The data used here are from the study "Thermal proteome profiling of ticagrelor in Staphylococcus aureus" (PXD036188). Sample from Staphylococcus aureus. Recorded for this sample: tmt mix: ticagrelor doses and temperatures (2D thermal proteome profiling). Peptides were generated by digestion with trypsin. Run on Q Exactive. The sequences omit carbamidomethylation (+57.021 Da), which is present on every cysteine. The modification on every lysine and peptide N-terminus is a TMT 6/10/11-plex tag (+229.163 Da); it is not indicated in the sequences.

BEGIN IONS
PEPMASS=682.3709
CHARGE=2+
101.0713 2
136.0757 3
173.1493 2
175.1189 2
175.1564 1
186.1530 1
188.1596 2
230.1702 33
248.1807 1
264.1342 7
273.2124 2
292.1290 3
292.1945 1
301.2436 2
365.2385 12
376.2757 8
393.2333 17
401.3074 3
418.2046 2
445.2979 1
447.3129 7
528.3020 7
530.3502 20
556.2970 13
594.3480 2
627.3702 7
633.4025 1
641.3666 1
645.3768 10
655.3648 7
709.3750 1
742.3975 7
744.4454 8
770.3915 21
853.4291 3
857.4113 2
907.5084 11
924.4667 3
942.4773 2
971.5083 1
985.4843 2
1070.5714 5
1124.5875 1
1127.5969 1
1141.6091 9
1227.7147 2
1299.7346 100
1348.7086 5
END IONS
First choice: YYVDM[Oxidation]AK
Match confidence: secure, 99%
Runners-up: nothing close
PTMs: oxidation on M5
Calculated monoisotopic mass: 1362.7259 Da
Precursor mass error: +1.0 ppm
Bonds covered: 6 of 6
Measured neutral mass: 1362.727 Da
Ion assignments: 230.1702: tag ion, 770.3915: b4+, 530.3502: y3-CH4SO+, 393.2333: b1+, 556.2970: b2+, 365.2385: a1+, 907.5084: y6-CH4SO+, 645.3768: y4-CH4SO+, 376.2757: y1+, 744.4454: y5-CH4SO+, 742.3975: a4+, 627.3702: a3+, 447.3129: y2+, 528.3020: a2+, 655.3648: b3+, 853.4291: b5-CH4SO+, 136.0757: imm Y, 924.4667: b6-CH4SO+, 594.3480: y3+, 971.5083: y6+, 709.3750: y4+